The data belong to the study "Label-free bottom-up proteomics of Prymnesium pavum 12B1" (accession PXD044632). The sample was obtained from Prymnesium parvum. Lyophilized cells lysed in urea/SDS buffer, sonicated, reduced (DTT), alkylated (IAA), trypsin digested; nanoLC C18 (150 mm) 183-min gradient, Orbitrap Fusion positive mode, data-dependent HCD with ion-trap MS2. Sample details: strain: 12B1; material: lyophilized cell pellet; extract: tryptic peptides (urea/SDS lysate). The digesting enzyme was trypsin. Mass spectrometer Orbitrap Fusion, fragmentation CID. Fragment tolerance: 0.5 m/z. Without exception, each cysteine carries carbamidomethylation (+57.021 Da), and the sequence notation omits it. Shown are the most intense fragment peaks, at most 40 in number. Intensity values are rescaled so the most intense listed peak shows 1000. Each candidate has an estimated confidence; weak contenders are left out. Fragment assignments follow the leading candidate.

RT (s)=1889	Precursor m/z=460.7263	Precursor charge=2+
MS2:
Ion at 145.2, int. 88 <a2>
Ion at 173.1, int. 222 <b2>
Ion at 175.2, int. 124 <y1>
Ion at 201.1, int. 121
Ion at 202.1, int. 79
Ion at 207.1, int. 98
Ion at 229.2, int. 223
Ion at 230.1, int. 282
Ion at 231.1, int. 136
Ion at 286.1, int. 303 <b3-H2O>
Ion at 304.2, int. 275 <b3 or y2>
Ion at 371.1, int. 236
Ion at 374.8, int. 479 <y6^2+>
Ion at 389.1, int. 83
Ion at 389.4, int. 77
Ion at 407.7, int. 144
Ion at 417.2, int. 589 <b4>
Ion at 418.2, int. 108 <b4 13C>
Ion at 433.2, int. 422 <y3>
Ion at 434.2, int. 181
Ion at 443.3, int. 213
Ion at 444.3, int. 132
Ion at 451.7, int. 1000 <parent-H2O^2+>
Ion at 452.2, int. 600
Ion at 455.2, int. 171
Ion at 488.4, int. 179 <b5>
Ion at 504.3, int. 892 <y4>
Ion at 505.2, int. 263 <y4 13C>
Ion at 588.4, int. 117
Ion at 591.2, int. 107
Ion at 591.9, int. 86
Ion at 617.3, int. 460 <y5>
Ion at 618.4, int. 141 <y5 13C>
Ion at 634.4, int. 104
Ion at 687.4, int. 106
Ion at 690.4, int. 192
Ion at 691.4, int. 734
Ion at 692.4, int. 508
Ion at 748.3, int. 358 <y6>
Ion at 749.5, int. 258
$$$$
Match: ATMLAEER (confidence 99%)
Modifications: none | Explained intensity: 54% | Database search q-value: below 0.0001 | Protein's organism: Prymnesium parvum | Neutral mass: 919.438 Da | Residues the ladder does not order: A1-T2